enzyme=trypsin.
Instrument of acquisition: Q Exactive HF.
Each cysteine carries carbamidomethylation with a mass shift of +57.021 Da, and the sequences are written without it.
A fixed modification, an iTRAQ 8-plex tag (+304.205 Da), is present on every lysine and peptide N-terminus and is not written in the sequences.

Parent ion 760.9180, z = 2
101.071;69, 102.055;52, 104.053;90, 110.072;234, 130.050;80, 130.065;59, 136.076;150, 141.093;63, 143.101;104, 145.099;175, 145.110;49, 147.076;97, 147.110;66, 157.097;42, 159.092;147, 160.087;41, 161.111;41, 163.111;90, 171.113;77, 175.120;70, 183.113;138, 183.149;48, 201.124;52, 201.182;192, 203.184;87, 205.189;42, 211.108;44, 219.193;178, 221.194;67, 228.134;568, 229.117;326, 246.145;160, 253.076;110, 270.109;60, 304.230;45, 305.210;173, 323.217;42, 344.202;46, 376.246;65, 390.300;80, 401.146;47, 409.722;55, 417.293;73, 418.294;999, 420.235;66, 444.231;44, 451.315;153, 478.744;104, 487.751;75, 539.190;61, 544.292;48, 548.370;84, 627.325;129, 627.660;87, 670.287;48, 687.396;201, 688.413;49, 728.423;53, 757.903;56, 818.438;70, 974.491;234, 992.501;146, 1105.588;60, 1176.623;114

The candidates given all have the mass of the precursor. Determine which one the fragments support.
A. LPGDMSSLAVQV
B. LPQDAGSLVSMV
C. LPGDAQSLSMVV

Answer: A
Matched b and y ion counts: 7 for A, 1 for B and 2 for C.

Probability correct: 99%
Matched peaks: y2 (246.145); b1 (418.294); b4 (687.396); b5 (818.438); b7 (992.501); b8 (1105.588); b9 (1176.623); y2-H2O (228.134); y2-NH3 (229.117); b7-H2O (974.491); a1 (390.300); internal-PGD (270.109); internal-PGDM (401.146); imm. Q (101.071); imm. M (104.053); whole tag (305.210)